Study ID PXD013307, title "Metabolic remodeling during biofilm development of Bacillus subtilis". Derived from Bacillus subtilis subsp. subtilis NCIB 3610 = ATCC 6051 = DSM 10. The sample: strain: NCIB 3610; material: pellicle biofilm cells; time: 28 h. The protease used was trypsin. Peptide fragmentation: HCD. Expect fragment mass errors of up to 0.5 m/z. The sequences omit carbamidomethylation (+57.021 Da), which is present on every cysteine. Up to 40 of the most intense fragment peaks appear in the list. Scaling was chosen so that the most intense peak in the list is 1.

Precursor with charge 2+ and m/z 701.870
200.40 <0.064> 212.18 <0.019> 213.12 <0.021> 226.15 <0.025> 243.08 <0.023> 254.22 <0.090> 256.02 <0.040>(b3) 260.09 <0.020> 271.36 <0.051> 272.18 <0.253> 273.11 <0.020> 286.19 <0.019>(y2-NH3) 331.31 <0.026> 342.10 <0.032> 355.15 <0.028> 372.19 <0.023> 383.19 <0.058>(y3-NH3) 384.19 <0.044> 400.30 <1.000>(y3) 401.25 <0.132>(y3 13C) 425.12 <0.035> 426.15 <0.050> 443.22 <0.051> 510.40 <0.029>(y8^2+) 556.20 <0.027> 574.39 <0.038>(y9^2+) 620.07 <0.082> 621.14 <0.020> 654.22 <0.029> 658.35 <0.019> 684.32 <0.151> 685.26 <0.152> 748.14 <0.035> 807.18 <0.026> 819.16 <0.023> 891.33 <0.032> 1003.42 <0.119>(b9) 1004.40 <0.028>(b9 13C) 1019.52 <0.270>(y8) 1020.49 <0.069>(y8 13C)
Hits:
  LAAKPDEYDPRK, probability 65%
Precursor neutral mass: 1401.725 Da